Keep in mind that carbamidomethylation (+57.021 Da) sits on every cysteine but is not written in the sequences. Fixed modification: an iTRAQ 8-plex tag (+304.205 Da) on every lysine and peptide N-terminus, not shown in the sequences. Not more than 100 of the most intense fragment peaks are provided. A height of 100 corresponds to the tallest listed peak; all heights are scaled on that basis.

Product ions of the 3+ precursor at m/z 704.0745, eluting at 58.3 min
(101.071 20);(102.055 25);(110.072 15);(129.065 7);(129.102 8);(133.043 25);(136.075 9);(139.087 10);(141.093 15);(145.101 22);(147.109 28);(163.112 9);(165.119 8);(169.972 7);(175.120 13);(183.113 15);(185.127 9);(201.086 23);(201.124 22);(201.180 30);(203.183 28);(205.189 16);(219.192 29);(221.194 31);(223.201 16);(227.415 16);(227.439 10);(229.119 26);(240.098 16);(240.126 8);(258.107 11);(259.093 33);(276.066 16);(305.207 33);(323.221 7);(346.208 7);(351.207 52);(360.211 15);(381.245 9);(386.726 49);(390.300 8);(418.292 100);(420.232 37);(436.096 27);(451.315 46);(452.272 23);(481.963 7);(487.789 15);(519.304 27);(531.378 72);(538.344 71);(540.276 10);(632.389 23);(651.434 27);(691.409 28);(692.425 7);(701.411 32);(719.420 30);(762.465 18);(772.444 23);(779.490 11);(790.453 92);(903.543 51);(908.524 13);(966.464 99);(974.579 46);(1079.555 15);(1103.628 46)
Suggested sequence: DVLSALAEVEQLSK [high]
Monoisotopic mass: 2109.2143 Da
Bonds covered: 13 of 13
Explained peaks: y1 at 451.315 | y2 at 538.344 | y3 at 651.434 | y4 at 779.490 | y5 at 908.524 | b1 at 420.232 | b2 at 519.304 | b3 at 632.389 | b4 at 719.420 | b5 at 790.453 | b6 at 903.543 | b7 at 974.579 | b8 at 1103.628 | y4-NH3 at 762.465 | y4-H2O 2+ at 381.245 | b4-H2O at 701.411 | b5-H2O at 772.444 | Imm-Q at 101.071 | Imm-E at 102.055

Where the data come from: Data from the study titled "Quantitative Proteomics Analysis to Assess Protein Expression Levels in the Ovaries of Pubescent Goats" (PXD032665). Material from Capra hircus was analysed. Recorded for this sample: strain: Anhui white goat; material: ovary; itraq mix: prepubertal and pubertal ovaries. The protease used was trypsin. Instrument = Q Exactive HF.